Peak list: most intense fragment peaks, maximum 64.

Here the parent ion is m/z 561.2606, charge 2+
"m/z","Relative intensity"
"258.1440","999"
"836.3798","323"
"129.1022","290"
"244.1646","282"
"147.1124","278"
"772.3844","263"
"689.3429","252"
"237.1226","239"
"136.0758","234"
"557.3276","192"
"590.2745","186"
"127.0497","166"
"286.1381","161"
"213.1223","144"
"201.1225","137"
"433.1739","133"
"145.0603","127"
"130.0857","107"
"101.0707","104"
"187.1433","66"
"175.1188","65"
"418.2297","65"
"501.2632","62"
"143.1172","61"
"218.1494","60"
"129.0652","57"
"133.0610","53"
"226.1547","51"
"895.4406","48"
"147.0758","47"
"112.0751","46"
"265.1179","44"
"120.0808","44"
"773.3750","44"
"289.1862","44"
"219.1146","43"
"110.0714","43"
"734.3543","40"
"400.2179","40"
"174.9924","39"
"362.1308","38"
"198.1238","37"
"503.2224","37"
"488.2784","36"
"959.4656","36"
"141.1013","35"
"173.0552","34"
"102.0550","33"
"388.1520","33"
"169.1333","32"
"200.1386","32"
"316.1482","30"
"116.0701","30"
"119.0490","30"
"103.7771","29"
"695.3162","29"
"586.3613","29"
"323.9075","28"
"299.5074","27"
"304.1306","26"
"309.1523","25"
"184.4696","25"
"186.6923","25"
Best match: (cam)-DIM(ox)VGDEAAK [75%] or D(cam)IM(ox)VGDEAAK [15%]
Same sequence; the site is what is uncertain.
Species: Dictyostelium discoideum
Neutral mass: 1120.507 Da
Peak identities under the best match:
102.0550	immonium E
129.1022	y1-H2O
130.0857	y1-NH3
145.0603	a1
147.1124	y1
173.0552	b1
200.1386	y2-H2O
201.1225	y2-NH3
218.1494	y2
258.1440	a2
286.1381	b2
289.1862	y3
304.1306	internal M(ox)VG
400.2179	y4-H2O
418.2297	y4
433.1739	b3
590.2745	y6
689.3429	y7
772.3844	y8-CH4SO
836.3798	y8

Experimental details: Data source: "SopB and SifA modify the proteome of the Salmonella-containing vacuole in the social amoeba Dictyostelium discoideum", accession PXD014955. Species in the dataset: Dictyostelium discoideum and Salmonella enterica subsp. enterica serovar Typhimurium str. 14028S. Experimental condition: fraction: gel slice 7. Digestion was done with trypsin. Measured on Q Exactive (HCD).